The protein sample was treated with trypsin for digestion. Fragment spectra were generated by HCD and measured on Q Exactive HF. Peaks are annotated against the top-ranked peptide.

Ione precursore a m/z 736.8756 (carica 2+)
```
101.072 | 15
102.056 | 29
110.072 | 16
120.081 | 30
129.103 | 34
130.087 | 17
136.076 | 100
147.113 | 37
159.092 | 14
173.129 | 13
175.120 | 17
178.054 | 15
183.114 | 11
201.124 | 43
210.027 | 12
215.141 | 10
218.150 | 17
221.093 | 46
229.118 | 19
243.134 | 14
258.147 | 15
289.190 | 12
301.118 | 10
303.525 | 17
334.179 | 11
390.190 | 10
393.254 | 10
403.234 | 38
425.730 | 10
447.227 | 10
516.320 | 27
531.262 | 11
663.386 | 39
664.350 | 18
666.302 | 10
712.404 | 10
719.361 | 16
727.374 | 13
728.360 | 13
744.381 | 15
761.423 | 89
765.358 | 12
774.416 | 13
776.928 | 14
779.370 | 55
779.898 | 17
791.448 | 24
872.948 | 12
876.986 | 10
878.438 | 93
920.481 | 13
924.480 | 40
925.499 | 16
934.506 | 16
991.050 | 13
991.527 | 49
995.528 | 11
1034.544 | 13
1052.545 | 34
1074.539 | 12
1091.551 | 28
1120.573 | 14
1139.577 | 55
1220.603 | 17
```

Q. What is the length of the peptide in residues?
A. Residues: 14.

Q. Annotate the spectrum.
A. imm. Y at 136.076, y7 at 761.423, y11 at 1139.577, b2 at 221.093, y8 at 924.480, y1 at 147.113, y10 at 1052.545, y1-H2O at 129.103, imm. F at 120.081, imm. E at 102.056, y1-NH3 at 130.087, internal-GLS at 258.147, y10-H2O at 1034.544, precursor-NH3++ at 728.360, y9 at 995.528, b6-H2O at 531.262, b3 at 334.179, internal-AEFV at 447.227, y3 at 393.254

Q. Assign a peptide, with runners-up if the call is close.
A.
1. YGLSGAYPAAEFVK | very high

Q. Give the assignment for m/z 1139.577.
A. The peak at m/z 1139.577 is assigned to y11, which represents the last 11 residues (SGAYPAAEFVK), charge 1+.

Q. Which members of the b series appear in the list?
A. b2 and b3.